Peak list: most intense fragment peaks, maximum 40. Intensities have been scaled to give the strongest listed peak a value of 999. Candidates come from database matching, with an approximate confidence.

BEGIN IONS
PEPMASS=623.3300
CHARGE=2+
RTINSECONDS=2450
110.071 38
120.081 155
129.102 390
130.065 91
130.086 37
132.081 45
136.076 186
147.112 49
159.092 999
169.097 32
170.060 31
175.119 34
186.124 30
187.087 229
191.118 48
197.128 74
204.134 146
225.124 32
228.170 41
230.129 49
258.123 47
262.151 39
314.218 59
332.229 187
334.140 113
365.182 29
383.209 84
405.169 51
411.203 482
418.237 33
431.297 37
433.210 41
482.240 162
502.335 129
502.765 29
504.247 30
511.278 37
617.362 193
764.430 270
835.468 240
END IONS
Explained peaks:
120.081 imm. F
129.102 y1-H2O
130.086 y1-NH3
147.112 y1
159.092 imm. W
186.124 y2-H2O
197.128 a2
204.134 y2
225.124 b2
228.170 internal VK
230.129 internal WA-CO
258.123 internal WA
314.218 y3-H2O
332.229 y3
334.140 internal AFD
383.209 a3
411.203 b3
418.237 y8^2
431.297 y4
433.210 internal FDAV
482.240 b4
502.335 y5
502.765 y9-NH3^2
511.278 y9^2
617.362 y6
764.430 y7
835.468 y8
Call: (pyro)-QLWAFDAVKGK (confidence 90%)
Modifications: cyclisation to pyroglutamate on the N-terminus
Precursor mass error: -8.0 ppm
Matched intensity: 82%
Backbone bonds with an ion: 9 of 10
Species: Homo sapiens

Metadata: organism=Homo sapiens. Peptide fragmentation: HCD.